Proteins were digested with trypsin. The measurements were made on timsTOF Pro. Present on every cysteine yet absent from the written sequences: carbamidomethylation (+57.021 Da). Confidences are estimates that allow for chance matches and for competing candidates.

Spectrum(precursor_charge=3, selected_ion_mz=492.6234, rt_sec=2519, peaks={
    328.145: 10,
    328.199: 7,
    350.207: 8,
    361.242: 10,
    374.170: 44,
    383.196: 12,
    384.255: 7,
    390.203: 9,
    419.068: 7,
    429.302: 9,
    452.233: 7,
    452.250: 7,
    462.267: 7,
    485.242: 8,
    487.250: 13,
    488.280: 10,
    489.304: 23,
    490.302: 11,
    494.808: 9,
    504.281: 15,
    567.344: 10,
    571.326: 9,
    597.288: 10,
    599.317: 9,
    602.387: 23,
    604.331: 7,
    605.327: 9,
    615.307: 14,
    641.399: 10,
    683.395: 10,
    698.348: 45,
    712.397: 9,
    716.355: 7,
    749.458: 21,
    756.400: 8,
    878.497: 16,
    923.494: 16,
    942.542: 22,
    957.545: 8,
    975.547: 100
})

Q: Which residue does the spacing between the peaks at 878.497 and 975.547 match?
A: The gap comes to 97.050. The residue that fits is proline (P), residue mass 97.053.

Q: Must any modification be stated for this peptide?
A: No.

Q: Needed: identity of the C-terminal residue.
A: K (lysine).

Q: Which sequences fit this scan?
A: FKPKPEFLQTLK (confidence 0.99)

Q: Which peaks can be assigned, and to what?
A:
- 361.242: y_3+
- 374.170: int. PEF
- 390.203: int. EFL
- 452.250: int. PKPE
- 488.280: y_8++
- 489.304: y_4+
- 599.317: int. PKPEF
- 602.387: y_5+
- 712.397: int. PKPEFL
- 749.458: y_6+
- 878.497: y_7+
- 957.545: y_8-H2O+
- 975.547: y_8+

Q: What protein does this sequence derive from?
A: Thyroxine-binding globulin (A0A8D0AXM7, Sander lucioperca), residues 140 to 151 (other genes whose proteins hold it: 8).